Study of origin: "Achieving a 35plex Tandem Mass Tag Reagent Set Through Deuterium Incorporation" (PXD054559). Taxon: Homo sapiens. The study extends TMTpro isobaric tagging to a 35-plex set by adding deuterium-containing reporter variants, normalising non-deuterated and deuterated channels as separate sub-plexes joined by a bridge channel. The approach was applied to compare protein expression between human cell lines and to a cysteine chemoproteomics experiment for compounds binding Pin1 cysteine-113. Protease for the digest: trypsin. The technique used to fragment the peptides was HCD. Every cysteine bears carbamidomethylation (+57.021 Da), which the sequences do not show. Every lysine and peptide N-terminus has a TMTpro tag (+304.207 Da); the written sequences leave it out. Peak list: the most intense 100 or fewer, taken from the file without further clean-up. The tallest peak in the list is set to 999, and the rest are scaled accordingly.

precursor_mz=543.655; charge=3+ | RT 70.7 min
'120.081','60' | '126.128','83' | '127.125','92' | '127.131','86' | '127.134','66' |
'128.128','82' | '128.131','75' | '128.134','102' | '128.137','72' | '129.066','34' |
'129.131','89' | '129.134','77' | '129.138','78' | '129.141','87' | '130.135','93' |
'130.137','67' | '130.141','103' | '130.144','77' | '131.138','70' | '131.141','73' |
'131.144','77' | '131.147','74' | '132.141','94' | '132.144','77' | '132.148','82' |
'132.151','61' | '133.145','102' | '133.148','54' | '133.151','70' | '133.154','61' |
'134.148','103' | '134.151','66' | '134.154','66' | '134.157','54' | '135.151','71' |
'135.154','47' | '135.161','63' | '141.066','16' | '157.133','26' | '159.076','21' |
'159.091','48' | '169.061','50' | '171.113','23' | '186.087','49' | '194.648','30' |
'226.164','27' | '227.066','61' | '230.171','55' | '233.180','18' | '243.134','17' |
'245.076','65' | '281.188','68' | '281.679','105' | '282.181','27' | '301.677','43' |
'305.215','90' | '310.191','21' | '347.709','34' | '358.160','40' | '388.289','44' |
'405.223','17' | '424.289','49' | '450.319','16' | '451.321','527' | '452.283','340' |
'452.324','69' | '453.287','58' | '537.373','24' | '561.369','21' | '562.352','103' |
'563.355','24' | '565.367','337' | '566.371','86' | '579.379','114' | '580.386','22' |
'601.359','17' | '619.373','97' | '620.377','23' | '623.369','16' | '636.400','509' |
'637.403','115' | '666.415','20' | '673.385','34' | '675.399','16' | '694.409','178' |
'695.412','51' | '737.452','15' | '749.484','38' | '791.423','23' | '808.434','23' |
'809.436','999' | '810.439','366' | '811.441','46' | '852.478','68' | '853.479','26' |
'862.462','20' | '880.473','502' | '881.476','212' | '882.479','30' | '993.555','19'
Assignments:
y1	451.321
y1^2	226.164
y2	579.379
y3	636.400
y4	749.484
b1	452.283
b2	565.367
b3	694.409
b4	809.436
b5	880.473
b6	993.555
y2-18	561.369
y2-17	562.352
y2-17^2	281.679
y3-17	619.373
y3-17^2	310.191
b4-18	791.423
b5-18	862.462
a1	424.289
a2	537.373
a3	666.415
a5	852.478
int. LG	171.113
int. GQ	186.087
int. ED-18	227.066
int. LE	243.134
int. ED	245.076
int. LED	358.160
Imm-F	120.081
whole tag	305.215
reporter ion	126.128
reporter ion	127.125
reporter ion	127.131
reporter ion	127.134
reporter ion	128.128
reporter ion	128.131
reporter ion	128.134
reporter ion	128.137
reporter ion	129.131
reporter ion	129.134
reporter ion	129.138
reporter ion	129.141
reporter ion	130.135
reporter ion	130.137
reporter ion	130.141
reporter ion	130.144
reporter ion	131.138
reporter ion	131.141
reporter ion	131.144
reporter ion	131.147
reporter ion	132.141
reporter ion	132.144
reporter ion	132.148
reporter ion	132.151
reporter ion	133.145
reporter ion	133.148
reporter ion	133.151
reporter ion	133.154
reporter ion	134.148
reporter ion	134.151
reporter ion	134.154
reporter ion	134.157
reporter ion	135.151
reporter ion	135.154
reporter ion	135.161
y2-17^2 M+1	282.181
y1 M+1	452.324
b1 M+1	453.287
y2-17 M+1	563.355
b2 M+1	566.371
y2 M+1	580.386
y3-17 M+1	620.377
y3 M+1	637.403
b3 M+1	695.412
b4 M+1	810.439
b4 M+2	811.441
a5 M+1	853.479
b5 M+1	881.476
b5 M+2	882.479
ID: FLEDALGQK
Conf.: 0.99
Mods: only the fixed ones | Theoretical neutral mass: 1627.9431 Da | Intensity explained: 93% | Cleavages seen: 8 of 8 | From protein: Rho family-interacting cell polarization regulator 1 (RIPOR1, Q6ZS17) | Measured neutral mass: 1627.943 Da